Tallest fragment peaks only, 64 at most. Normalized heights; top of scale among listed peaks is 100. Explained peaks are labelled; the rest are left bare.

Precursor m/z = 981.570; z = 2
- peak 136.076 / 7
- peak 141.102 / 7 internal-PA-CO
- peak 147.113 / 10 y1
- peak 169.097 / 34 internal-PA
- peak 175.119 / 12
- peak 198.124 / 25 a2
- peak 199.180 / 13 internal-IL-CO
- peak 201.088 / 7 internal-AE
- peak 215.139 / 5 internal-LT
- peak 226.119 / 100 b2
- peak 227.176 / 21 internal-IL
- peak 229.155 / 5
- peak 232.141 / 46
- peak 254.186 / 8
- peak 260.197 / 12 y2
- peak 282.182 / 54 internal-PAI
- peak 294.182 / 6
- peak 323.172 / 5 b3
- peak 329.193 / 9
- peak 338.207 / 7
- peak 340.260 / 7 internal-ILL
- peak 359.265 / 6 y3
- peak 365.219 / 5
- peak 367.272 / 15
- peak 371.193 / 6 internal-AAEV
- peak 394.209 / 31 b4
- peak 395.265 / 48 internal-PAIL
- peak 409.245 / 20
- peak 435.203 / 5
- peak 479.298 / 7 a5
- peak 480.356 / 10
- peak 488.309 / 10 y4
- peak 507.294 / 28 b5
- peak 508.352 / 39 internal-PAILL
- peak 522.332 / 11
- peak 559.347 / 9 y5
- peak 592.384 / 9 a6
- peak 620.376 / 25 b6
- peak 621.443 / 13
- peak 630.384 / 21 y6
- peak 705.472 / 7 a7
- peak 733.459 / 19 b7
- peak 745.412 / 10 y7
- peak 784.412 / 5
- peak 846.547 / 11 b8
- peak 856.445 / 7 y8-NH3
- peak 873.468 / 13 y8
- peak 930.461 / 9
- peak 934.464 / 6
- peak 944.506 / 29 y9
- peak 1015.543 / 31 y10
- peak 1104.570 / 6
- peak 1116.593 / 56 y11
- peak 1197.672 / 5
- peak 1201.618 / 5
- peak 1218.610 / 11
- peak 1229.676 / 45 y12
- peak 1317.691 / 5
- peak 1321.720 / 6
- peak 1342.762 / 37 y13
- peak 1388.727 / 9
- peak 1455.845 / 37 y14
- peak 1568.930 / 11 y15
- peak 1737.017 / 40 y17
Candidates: {"PQPAILLLTAAQDAAEVLK": "99%"}
Modifications: none; Calculated monoisotopic mass: 1961.1197 Da; Explained intensity: 78%; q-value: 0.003; Taxon: Mus musculus; Order not fixed by the main ion series: P1-Q2

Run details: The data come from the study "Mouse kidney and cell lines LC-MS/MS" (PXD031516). The sample was sourced from Mus musculus. The sample: genotype: wild type. Cleaved with trypsin. Fragmentation type: HCD.